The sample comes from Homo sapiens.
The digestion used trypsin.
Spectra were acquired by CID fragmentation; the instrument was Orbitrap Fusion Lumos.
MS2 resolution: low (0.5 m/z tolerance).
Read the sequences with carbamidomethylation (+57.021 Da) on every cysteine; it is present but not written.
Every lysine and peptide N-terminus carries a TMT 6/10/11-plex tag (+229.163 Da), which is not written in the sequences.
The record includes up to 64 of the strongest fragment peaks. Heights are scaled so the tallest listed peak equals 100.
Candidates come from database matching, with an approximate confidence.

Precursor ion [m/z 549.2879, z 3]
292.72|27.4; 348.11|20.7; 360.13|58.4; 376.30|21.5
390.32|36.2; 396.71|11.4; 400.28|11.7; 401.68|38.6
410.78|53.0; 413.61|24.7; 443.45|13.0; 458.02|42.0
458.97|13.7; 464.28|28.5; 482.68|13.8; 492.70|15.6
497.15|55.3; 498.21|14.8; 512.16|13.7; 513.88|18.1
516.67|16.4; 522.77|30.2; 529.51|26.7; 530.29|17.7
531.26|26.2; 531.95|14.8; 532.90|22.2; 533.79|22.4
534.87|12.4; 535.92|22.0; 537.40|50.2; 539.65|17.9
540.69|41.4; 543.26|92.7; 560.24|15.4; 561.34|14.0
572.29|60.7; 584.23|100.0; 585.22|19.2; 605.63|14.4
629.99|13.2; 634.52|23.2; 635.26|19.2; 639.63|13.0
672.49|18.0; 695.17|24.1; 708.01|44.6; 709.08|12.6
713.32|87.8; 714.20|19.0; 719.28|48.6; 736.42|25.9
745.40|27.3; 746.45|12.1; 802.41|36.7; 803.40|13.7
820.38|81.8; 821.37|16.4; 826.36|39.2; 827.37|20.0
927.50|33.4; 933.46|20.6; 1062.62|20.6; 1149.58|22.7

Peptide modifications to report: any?
Nope.

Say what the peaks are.
360.13 = y3 +GQR | 497.15 = y4 +H | 584.23 = y5 +S | 292.72 = y5^2 | 713.32 = y6 +E | 826.36 = y7 +L | 413.61 = y7^2 | 927.50 = y8 +T | 464.28 = y8^2 | 572.29 = b3 +VNE | 719.28 = b4 +F | 820.38 = b5 +T | 933.46 = b6 +L | 1062.62 = b7 +E | 531.95 = b7^2 | 1149.58 = b8 +S | 672.49 = b10^2 +HG | 736.42 = b11^2 +Q | 802.41 = b5-H2O | 522.77 = b7-H2O^2 | 543.26 = parent-H2O^3 | 498.21 = y4 M+1 | 585.22 = y5 M+1 | 714.20 = y6 M+1 | 821.37 = b5 M+1 | 827.37 = y7 M+1

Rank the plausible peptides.
#1 VNEFTLESHGQR: 99%

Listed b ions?
b3, b4, b5, b6, b7, b8, b10 and b11.